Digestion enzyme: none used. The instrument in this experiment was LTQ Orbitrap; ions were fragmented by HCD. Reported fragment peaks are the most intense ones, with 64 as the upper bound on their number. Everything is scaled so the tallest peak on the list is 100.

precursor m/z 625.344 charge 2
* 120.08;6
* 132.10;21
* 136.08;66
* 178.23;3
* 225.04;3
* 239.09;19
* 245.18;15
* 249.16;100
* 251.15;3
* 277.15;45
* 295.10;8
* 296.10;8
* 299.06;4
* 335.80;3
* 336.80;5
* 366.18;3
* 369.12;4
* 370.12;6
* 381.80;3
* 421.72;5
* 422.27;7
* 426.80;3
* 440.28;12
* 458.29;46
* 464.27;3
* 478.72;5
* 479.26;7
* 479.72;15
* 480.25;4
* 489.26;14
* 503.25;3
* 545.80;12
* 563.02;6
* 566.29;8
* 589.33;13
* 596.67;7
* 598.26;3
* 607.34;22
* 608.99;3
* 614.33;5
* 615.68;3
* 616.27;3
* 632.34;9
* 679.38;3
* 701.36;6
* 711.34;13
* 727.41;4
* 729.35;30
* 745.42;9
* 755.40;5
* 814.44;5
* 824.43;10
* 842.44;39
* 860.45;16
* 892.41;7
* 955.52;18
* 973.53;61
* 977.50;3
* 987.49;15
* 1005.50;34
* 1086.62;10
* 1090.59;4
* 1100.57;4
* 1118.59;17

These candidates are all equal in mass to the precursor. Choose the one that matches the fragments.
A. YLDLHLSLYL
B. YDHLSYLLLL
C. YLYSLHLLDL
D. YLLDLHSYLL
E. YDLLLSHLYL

Choice D, YLLDLHSYLL. b and y ions matched: 10 for A, 8 for B, 5 for C, 14 for D and 8 for E.

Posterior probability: 99%
Interpreted peaks: 132.10: y1; 245.18: y2; 632.34: y5; 745.42: y6; 860.45: y7; 973.53: y8; 1086.62: y9; 277.15: b2; 755.40: b6; 842.44: b7; 421.72: b7^2+; 1005.50: b8; 503.25: b8^2+; 1118.59: b9; 614.33: y5-H2O; 727.41: y6-H2O; 955.52: y8-H2O; 824.43: b7-H2O; 987.49: b8-H2O; 1100.57: b9-H2O; 249.16: a2; 814.44: a7; 977.50: a8; 1090.59: a9; 251.15: internal-LH; 366.18: internal-DLH; 479.26: internal-LDLH; 136.08: imm. Y